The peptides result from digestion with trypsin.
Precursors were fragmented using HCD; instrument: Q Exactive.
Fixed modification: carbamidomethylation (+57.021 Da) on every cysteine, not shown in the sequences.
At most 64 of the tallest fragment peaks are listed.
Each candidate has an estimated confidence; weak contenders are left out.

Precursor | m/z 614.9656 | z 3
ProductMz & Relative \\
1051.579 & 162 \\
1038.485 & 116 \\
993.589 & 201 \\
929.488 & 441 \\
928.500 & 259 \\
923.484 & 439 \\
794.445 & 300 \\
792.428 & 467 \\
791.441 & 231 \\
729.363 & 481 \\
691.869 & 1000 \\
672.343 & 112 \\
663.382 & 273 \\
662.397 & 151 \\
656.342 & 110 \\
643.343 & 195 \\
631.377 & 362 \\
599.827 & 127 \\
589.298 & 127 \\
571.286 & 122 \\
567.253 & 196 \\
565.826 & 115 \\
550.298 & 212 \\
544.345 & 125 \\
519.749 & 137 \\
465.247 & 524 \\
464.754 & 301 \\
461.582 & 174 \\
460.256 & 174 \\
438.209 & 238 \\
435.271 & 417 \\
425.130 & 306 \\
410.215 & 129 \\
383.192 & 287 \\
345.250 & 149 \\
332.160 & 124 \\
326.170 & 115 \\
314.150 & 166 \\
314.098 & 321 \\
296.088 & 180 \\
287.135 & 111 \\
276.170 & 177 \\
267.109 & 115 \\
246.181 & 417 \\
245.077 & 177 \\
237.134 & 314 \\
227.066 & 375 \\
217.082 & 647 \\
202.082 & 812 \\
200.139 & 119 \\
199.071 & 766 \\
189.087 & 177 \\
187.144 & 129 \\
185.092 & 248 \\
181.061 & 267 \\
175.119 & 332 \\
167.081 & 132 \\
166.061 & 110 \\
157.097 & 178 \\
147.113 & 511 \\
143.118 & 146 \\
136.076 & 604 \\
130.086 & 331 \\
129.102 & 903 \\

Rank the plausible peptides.
1) EDSEPSFKEYSAQVVK | very strong

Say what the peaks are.
y1-H2O at 129.102, y1-NH3 at 130.086, imm. Y at 136.076, y1 at 147.113, a2 at 217.082, b2-H2O at 227.066, b2 at 245.077, y2 at 246.181, internal SAQ at 287.135, b3-H2O at 314.098, internal PSF-H2O at 314.150, internal PSF at 332.160, y3 at 345.250, internal PSFK at 460.256, y5 at 544.345, internal PSFKE at 589.298, y10^2 at 599.827, y6 at 631.377, y11^2 at 643.343, y12^2 at 691.869, y7 at 794.445, y8 at 923.484, y9 at 1051.579

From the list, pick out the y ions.
y1, y2, y3, y5, y6, y7, y8, y9, y10, y11 and y12.

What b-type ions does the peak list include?
b2.